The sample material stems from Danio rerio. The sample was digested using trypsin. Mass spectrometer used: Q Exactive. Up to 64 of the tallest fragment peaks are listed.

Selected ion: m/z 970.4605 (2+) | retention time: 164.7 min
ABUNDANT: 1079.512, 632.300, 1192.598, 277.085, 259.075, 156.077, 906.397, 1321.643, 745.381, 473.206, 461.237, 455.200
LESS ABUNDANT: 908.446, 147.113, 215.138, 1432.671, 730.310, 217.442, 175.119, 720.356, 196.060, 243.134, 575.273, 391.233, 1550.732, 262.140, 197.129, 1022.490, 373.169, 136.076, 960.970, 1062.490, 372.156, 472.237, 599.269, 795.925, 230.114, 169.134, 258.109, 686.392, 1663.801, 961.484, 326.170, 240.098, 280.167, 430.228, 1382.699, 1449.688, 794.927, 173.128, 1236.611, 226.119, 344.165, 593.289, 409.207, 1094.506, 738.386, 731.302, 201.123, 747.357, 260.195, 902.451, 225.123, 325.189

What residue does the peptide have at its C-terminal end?
It is lysine (K).

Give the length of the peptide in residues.
17 residues in total.

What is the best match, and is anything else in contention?
EM(ox)LTQELGNYLGNAQDK, probability 99%

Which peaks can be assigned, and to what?
y1 = 147.113; y2 = 262.140; y4 = 461.237; y5 = 575.273; y6 = 632.300; y7 = 745.381; y8 = 908.446; y9 = 1022.490; y10 = 1079.512; y11 = 1192.598; y12 = 1321.643; y13 = 1449.688; b2 = 277.085; b14 = 1550.732; y3-NH3 = 373.169; y10-NH3 = 1062.490; y13-NH3 = 1432.671; b2-H2O = 259.075; b3-CH4SO = 326.170; b3-H2O = 372.156; b4-H2O = 473.206; b6-H2O = 730.310; b6-NH3 = 731.302; LT-H2O internal = 197.129; LT internal = 215.138; EL-H2O internal = 225.123; TQ internal = 230.114; QE-H2O internal = 240.098; EL internal = 243.134; QE internal = 258.109; LTQE internal = 472.237; immonium Y = 136.076

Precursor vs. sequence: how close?
Calc. m/z 970.4569, error +3.7 ppm.